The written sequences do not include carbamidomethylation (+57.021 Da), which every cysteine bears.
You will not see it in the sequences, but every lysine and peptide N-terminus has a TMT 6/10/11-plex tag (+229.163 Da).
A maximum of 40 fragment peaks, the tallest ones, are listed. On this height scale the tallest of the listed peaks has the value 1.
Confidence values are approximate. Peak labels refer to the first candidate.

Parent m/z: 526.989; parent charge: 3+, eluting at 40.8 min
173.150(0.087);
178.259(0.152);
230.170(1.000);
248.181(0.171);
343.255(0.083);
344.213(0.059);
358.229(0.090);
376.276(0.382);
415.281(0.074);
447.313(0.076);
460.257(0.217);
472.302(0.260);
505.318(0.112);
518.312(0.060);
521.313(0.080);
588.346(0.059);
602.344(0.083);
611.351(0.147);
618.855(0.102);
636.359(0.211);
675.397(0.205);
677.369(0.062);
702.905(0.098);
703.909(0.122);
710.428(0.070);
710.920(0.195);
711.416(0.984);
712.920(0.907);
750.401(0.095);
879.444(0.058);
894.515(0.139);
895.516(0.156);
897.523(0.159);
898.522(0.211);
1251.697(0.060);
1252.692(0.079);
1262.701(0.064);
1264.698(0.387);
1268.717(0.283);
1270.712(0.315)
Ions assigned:
376.276: y1
505.318: y2
636.359: y3
750.401: y4
879.444: y5
618.855: y6 2+
343.255: b1
415.281: b3 2+
472.302: b4 2+
602.344: b6 2+
521.313: precursor-NH3 3+
230.170: tag ion
Best candidate: LKENMEK (prob. 0.50); alternatively IKENMEK (prob. 0.50)
Mass alone cannot separate the I and L versions.
Observed mass: 1577.945 Da

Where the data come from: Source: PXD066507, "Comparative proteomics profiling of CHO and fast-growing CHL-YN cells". Sample source (organism): Cricetulus griseus. Conditions of this sample: tmt channels: CHO-K1-IgG cells, CHL-YN-IgG cells, lung tissue (triplicates); fraction: 12. Peptides were generated by digestion with trypsin. These are HCD spectra acquired on Orbitrap Fusion Lumos.